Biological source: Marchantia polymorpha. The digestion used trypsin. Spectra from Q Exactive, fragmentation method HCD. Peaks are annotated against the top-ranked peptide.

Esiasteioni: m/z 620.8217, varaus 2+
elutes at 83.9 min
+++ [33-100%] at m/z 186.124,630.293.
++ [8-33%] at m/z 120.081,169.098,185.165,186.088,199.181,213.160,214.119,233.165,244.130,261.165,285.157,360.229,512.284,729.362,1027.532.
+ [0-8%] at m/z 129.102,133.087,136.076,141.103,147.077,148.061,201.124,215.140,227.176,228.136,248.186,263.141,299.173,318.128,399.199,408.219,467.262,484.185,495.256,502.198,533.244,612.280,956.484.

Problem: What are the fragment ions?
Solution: 533.244 (y4), 630.293 (y5), 729.362 (y6), 956.484 (y8), 1027.532 (y9), 214.119 (b2), 285.157 (b3), 399.199 (b4), 512.284 (b5), 129.102 (y1-H2O), 612.280 (y5-H2O), 495.256 (b5-NH3), 186.124 (a2), 185.165 (int(LV-CO)), 186.088 (int(AN)), 213.160 (int(LV)), 228.136 (int(NL)), 299.173 (int(ANL)), 484.185 (int(PPC[Carbamidomethyl]E))

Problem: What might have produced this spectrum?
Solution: NVANLVPPC[Carbamidomethyl]EK, firm, 99%